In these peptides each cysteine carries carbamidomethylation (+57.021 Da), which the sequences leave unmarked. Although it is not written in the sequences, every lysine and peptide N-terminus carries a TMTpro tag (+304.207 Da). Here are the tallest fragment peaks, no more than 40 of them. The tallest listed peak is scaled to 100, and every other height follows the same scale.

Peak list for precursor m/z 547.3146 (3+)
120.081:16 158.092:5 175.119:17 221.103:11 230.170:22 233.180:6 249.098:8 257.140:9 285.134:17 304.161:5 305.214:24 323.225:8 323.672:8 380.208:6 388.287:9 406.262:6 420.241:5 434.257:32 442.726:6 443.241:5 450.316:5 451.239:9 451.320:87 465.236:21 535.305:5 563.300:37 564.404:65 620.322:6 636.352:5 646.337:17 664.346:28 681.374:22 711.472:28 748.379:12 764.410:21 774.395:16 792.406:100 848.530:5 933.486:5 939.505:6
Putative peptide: EETQHFIK
Est. probability: 0.99
Mods: only the fixed ones
Theoretical neutral mass: 1638.9227 Da
Matched intensity: 75%
Cleavages seen: 7 of 7
Protein match: AP-4 complex accessory subunit Tepsin (Tepsin, G3V8Y7)
Position in protein: 331-338
Measured neutral mass: 1638.922 Da
Order taken from the database: none
What each peak is: y1+ 451.32 | y2+ 564.40 | y3+ 711.47 | y4+ 848.53 | b1+ 434.26 | b2+ 563.30 | b3+ 664.35 | b4+ 792.41 | b5++ 465.24 | b3-H2O+ 646.34 | b4-H2O+ 774.40 | a1+ 406.26 | a2+ 535.31 | a3+ 636.35 | a4+ 764.41 | internal HF-CO 257.14 | internal HF 285.13 | Imm-F 120.08 | intact tag 305.21

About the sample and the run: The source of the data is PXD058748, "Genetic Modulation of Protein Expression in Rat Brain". Taxon: Rattus norvegicus. Conditions of this sample: material: whole brain. Cleaved with trypsin. MS instrument: Orbitrap Fusion | fragmentation: HCD.